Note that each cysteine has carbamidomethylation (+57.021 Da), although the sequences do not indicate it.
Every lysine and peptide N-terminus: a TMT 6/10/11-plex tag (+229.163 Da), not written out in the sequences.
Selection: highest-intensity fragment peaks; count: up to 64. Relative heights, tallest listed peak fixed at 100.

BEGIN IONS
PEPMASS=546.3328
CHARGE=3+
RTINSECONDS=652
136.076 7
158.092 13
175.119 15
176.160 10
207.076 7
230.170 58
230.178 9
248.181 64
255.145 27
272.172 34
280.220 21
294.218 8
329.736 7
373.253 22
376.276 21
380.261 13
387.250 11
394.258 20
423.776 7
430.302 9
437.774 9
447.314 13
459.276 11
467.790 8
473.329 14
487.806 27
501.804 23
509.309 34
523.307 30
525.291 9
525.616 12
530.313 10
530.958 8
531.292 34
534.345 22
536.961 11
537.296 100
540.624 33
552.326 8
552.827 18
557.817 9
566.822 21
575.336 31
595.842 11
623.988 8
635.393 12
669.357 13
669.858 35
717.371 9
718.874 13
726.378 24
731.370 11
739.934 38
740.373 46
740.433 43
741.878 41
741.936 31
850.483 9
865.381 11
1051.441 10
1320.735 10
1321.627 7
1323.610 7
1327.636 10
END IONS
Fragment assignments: y1 +K (376.276), y2 +A (447.314), y3 +S (534.345), y4 +T (635.393), y6 +SQ (850.483), b1^2 +K (294.218), b2^2 +A (329.736), b3^2 +E (394.258), b4^2 +S (437.774), b5^2 +Q (501.804), b6^2 +T (552.326), b7^2 +S (595.842), whole tag (230.170)
Ranked matches:
#1 KAESQTSAK (prob. 0.90)
Elemental formula: C62[13C]12H128N15[15N]3O22
Mass error: +0.1 ppm
Share of listed intensity explained: 17%
Cleavages seen: 8 of 8
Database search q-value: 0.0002
Taxon: Rattus norvegicus
Order not shown by the fragments: none

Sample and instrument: Taxon: Rattus norvegicus. Sample details: material: whole brain. The enzyme used for digestion was trypsin. Acquired on Orbitrap Fusion with HCD.